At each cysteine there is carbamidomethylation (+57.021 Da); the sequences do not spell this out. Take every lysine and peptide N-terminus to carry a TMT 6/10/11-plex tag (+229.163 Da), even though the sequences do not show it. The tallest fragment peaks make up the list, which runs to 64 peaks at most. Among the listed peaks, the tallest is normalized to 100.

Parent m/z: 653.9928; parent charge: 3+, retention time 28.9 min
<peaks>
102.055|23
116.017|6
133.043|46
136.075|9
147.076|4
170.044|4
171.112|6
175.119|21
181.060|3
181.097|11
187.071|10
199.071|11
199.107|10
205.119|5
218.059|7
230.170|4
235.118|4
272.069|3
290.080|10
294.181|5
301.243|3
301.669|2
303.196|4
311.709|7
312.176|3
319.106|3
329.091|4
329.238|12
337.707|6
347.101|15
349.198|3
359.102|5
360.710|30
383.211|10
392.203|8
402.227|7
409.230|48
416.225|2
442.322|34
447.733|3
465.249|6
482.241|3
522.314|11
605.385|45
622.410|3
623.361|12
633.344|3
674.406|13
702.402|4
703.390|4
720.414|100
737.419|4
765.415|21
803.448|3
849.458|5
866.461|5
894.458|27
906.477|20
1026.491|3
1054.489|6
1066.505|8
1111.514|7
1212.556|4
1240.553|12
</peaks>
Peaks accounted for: 102.055 is imm. E; 133.043 is imm. C(cam); 136.075 is imm. Y; 171.112 is internal PT-CO; 175.119 is y1; 181.097 is internal PT-H2O; 187.071 is internal GE; 199.107 is internal PT; 205.119 is y3^2+; 218.059 is internal CG; 230.170 is whole tag; 235.118 is internal PH; 272.069 is internal CE-H2O; 290.080 is internal CE; 301.243 is a1; 312.176 is y2; 329.091 is internal ECG-H2O; 329.238 is b1; 347.101 is internal ECG; 360.710 is y6^2+; 392.203 is y3-NH3; 409.230 is y3; 416.225 is y7-H2O^2+; 442.322 is b2; 522.314 is y4; 605.385 is b3; 623.361 is y5; 702.402 is y6-H2O; 703.390 is y6-NH3; 720.414 is y6; 737.419 is a4; 765.415 is b4; 849.458 is y7; 866.461 is a5; 894.458 is b5; 906.477 is y8; 1026.491 is a6; 1054.489 is b6; 1066.505 is y9; 1111.514 is b7; 1212.556 is a8; 1240.553 is b8
Proposed peptide: VIYCECGEPTLPHR
Confidence: 99%
Mods: only the fixed ones; Molecular formula: C82[13C]4H135N22[15N]O25S2; Calculated mass: 1958.9545 Da; Mass error: +1.0 ppm; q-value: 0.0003; Source protein: Large ribosomal subunit protein bL32 (rpmF, A0A6P1ZDM5); Protein's organism: Oceanidesulfovibrio marinus; Precursor neutral mass: 1958.957 Da; Residues whose order the peaks leave open: none

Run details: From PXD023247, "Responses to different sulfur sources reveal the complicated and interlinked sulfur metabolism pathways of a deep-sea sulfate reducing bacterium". Sampled organism(s): Oceanidesulfovibrio marinus. Sample details: run type: fraction series; strain: CS1; material: cells. The protease used was trypsin. Acquisition: HCD on Q Exactive Plus.